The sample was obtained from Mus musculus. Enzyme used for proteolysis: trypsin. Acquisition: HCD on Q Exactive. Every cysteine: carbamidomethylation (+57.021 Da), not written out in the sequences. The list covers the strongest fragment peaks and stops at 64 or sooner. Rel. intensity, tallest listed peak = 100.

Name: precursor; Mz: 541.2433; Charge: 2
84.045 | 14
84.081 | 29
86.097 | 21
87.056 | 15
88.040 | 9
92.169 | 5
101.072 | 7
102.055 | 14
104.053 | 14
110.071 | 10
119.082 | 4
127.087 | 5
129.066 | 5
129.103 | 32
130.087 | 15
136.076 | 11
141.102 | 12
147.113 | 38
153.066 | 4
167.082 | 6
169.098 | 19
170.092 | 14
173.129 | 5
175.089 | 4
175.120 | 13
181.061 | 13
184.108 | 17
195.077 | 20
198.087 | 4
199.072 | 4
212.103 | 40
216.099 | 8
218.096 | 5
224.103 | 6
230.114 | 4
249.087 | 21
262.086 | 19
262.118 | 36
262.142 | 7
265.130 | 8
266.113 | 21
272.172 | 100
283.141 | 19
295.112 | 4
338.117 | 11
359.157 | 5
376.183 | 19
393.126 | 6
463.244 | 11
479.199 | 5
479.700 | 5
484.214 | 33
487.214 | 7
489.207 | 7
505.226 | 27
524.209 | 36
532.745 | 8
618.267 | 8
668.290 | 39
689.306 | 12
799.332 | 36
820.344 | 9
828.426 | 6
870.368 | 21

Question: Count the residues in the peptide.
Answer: 9 residues in total.

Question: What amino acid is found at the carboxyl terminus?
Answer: Lysine (K).

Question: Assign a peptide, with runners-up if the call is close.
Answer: NPAMYENDK - 0.90

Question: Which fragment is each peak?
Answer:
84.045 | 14 imm. E-H2O
84.081 | 29 imm. K-NH3
86.097 | 21 ?
87.056 | 15 a1
88.040 | 9 imm. D
92.169 | 5 ?
101.072 | 7 ?
102.055 | 14 imm. E
104.053 | 14 imm. M
110.071 | 10 ?
119.082 | 4 ?
127.087 | 5 ?
129.066 | 5 ?
129.103 | 32 y1-H2O
130.087 | 15 y1-NH3
136.076 | 11 imm. Y
141.102 | 12 internal PA-CO
147.113 | 38 y1
153.066 | 4 ?
167.082 | 6 ?
169.098 | 19 internal PA
170.092 | 14 ?
173.129 | 5 ?
175.089 | 4 ?
175.120 | 13 ?
181.061 | 13 ?
184.108 | 17 a2
195.077 | 20 b2-NH3
198.087 | 4 ?
199.072 | 4 ?
212.103 | 40 b2
216.099 | 8 ?
218.096 | 5 ?
224.103 | 6 ?
230.114 | 4 ?
249.087 | 21 ?
262.086 | 19 ?
262.118 | 36 ?
262.142 | 7 y2
265.130 | 8 b3-H2O
266.113 | 21 b3-NH3
272.172 | 100 ?
283.141 | 19 b3
295.112 | 4 internal MY
338.117 | 11 ?
359.157 | 5 y3-NH3
376.183 | 19 y3
393.126 | 6 ?
463.244 | 11 ?
479.199 | 5 ?
479.700 | 5 ?
484.214 | 33 y8++
487.214 | 7 y4-H2O
489.207 | 7 ?
505.226 | 27 y4
524.209 | 36 ?
532.745 | 8 ?
618.267 | 8 ?
668.290 | 39 y5
689.306 | 12 ?
799.332 | 36 y6
820.344 | 9 ?
828.426 | 6 ?
870.368 | 21 y7
Probable co-eluting peptide: NM[Oxidation]MAACDPR (2+), giving y1 175.120, b2 262.086, y2 272.172, b3 393.126, y5 618.267, y6 689.306, y7 820.344